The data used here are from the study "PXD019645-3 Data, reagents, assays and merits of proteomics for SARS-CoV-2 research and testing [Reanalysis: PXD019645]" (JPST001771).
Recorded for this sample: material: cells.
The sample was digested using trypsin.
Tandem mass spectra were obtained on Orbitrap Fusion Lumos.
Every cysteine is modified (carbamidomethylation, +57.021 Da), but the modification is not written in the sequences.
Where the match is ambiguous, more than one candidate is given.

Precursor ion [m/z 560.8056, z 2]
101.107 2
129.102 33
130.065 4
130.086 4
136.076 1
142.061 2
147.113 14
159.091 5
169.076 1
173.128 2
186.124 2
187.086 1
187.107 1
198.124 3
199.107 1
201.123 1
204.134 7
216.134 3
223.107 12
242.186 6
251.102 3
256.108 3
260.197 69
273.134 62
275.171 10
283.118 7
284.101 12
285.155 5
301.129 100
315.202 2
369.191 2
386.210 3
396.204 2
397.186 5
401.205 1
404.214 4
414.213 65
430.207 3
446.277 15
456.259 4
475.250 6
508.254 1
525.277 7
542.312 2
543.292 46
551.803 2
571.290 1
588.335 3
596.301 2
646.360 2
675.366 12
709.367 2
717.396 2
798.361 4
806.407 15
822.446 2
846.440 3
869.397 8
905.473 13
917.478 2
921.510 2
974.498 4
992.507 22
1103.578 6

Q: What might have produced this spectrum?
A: KSVMSLAEAGK (confidence 0.99)

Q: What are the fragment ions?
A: 101.107: a1; 129.102: y1-H2O; 130.086: y1-NH3; 147.113: y1; 186.124: y2-H2O; 187.107: y2-NH3; 198.124: b2-H2O; 199.107: b2-NH3; 204.134: y2; 216.134: b2; 275.171: y3; 315.202: b3; 401.205: int(SLAE); 404.214: y4; 475.250: y5; 551.803: precursor-H2O^2+; 588.335: y6; 646.360: b6; 675.366: y7; 717.396: b7; 806.407: y8; 846.440: b8; 905.473: y9; 917.478: b9; 974.498: b10; 992.507: y10

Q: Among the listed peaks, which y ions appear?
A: y1, y2, y3, y4, y5, y6, y7, y8, y9 and y10.

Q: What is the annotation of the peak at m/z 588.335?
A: Identity of m/z 588.335: y6 - the last 6 residues (LAEAGK), charge 1+.

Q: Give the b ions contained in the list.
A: b2, b3, b6, b7, b8, b9 and b10.